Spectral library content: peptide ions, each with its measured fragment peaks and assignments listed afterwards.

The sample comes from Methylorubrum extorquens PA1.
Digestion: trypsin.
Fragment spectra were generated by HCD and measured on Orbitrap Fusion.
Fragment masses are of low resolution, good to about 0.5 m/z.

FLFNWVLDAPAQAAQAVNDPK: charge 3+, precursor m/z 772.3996
120.2: 9%; 169.1: 9%;
200.2: 7%; 233.1: 13% = a2;
244.2: 50% = y2; 261.0: 11% = b2;
297.1: 18%; 472.9: 8%;
476.8: 12%; 484.2: 8%;
485.2: 9%; 513.9: 10%;
534.1: 7%; 551.1: 8%;
562.6: 10%; 567.1: 9%;
572.3: 13% = y5; 573.3: 7%;
586.4: 18%; 597.5: 10%;
599.2: 9%; 601.4: 9%;
604.3: 8%; 605.5: 31% = y12(2+);
610.0: 8%; 611.5: 7%;
619.2: 12%; 621.0: 7%;
627.1: 8%; 633.5: 9%;
642.2: 10%; 643.3: 21% = y6;
644.4: 8% = y6 iso1; 676.1: 11%;
698.6: 11% = y14(2+); 703.9: 15%;
709.5: 18%; 713.7: 8%;
717.3: 11%; 726.9: 16%;
731.8: 17%; 732.8: 31%;
733.5: 15%; 737.5: 12% = b13(2+);
738.6: 24%; 746.2: 8%;
752.7: 19%; 755.1: 87% = y15(2+);
756.0: 17%; 761.1: 100%;
762.1: 14%; 763.8: 8% = b14-H2O(2+);
765.6: 9%; 766.6: 47% = prec-H2O(3+);
767.4: 14%; 768.1: 15%;
770.0: 14%; 775.1: 9%;
808.6: 8%; 842.4: 16% = y8;
913.4: 13% = y9; 920.7: 7% = b7;
1057.0: 8%; 1106.6: 10% = b9
Estimated probability: 98%

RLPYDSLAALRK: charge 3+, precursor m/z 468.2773
120.2: 10%; 129.2: 16% = a1 or y1-H2O;
147.2: 7% = y1; 157.1: 6%;
159.2: 5%; 175.1: 13%;
183.1: 6%; 185.2: 7%;
187.1: 6%; 191.1: 6%;
199.2: 47%; 200.2: 5%;
227.1: 16%; 270.3: 14% = b2;
279.7: 9% = y5(2+); 284.4: 5%;
301.4: 5%; 336.1: 5%;
343.2: 5%; 344.2: 5%;
359.3: 9%; 362.0: 5%;
366.7: 6% = b6(2+); 379.6: 5%;
380.3: 5%; 390.2: 13%;
400.2: 6%; 411.1: 9%;
414.7: 7%; 416.3: 14% = y3;
430.4: 13%; 437.0: 6%;
459.0: 5% = b8(2+); 459.8: 6%;
462.2: 5%; 486.4: 5%;
487.3: 28% = y4; 530.3: 12% = b4;
558.4: 56% = y5; 559.5: 11% = y5 iso1;
568.3: 6%; 569.3: 7%;
583.0: 5%; 587.4: 16%;
588.4: 5%; 589.3: 5%;
635.4: 6%; 636.4: 6%;
644.7: 12%; 645.4: 37% = b5;
646.4: 12% = b5 iso1; 652.3: 7%;
671.7: 9%; 692.4: 6%;
709.4: 100%; 710.4: 29%;
714.5: 29%; 715.4: 8%;
732.4: 36% = b6; 733.3: 12% = b6 iso1;
749.7: 9%; 758.5: 7% = y7;
822.5: 17%; 845.6: 6% = b7
Estimated probability: 99%

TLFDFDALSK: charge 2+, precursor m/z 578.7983
120.2: 10% = immonium F; 129.2: 1%;
143.1: 3%; 147.2: 2%;
169.0: 1%; 175.2: 2%;
187.1: 100% = a2; 188.1: 4%;
215.1: 26% = b2; 216.2: 3%;
233.3: 2%; 234.2: 6% = y2;
235.0: 2%; 263.1: 5%;
264.2: 1%; 272.0: 2%;
275.2: 1%; 289.1: 1%;
301.2: 2%; 317.2: 1%;
334.2: 2%; 347.4: 5% = y3;
362.2: 1%; 376.1: 1%;
378.0: 1%; 400.4: 1%;
403.1: 2%; 418.3: 5% = y4;
421.5: 2%; 442.6: 1%;
446.9: 2%; 449.3: 2%;
450.2: 1%; 471.7: 2% = y8(2+);
476.8: 1%; 479.2: 1%;
497.2: 1%; 513.1: 1%;
515.5: 1%; 516.6: 1%;
533.3: 5% = y5; 539.9: 1%;
544.6: 1%; 560.0: 1%;
562.3: 4%; 563.3: 1%;
568.2: 2%; 570.0: 2%;
572.8: 2%; 573.8: 1%;
596.3: 3% = a5; 597.2: 2%;
663.2: 1%; 680.3: 13% = y6;
681.5: 3% = y6 iso1; 709.4: 2%;
713.3: 2%; 784.8: 1%;
795.6: 12% = y7; 796.4: 3% = y7 iso1;
802.6: 1%; 924.5: 2%;
942.5: 34% = y8; 943.5: 12% = y8 iso1
Estimated probability: 99%

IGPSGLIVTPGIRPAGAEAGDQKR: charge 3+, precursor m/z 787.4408
129.1: 5%; 175.1: 7% = y1;
185.1: 5%; 219.1: 7%;
256.1: 6%; 284.1: 5%;
337.1: 5% = b4-H2O; 355.0: 18% = b4;
401.5: 5%; 431.2: 8% = y3;
461.3: 5%; 468.3: 6%;
497.3: 9%; 525.3: 9% = b6;
569.4: 8%; 587.3: 5%;
610.9: 9%; 620.6: 6%;
624.8: 6%; 648.6: 6%;
679.0: 6%; 685.9: 5%;
689.3: 5%; 690.7: 5%;
700.1: 5%; 702.7: 6%;
707.4: 10%; 709.7: 6%;
713.5: 10% = y14(2+); 724.7: 6%;
725.5: 5%; 726.4: 5%;
731.1: 30% = y22(3+); 743.9: 6%;
746.6: 5%; 750.0: 14% = y23(3+);
750.8: 13%; 753.9: 11%;
762.1: 43% = y15(2+); 770.6: 5%;
781.2: 11%; 781.9: 7%;
812.7: 40% = y16(2+); 813.5: 13%;
832.0: 5%; 832.7: 7%;
840.1: 6%; 853.6: 7%;
862.0: 65% = y17(2+); 862.6: 39%;
897.7: 6%; 918.7: 100% = y18(2+);
919.7: 9%; 930.5: 5%;
952.6: 6%; 956.2: 6%;
975.2: 12% = y19(2+); 1003.7: 37% = y20(2+);
1004.6: 13%; 1005.6: 8%;
1047.3: 17% = y21(2+); 1052.3: 5%;
1105.7: 5% = b12; 1124.1: 15% = y23(2+)
Estimated probability: 99%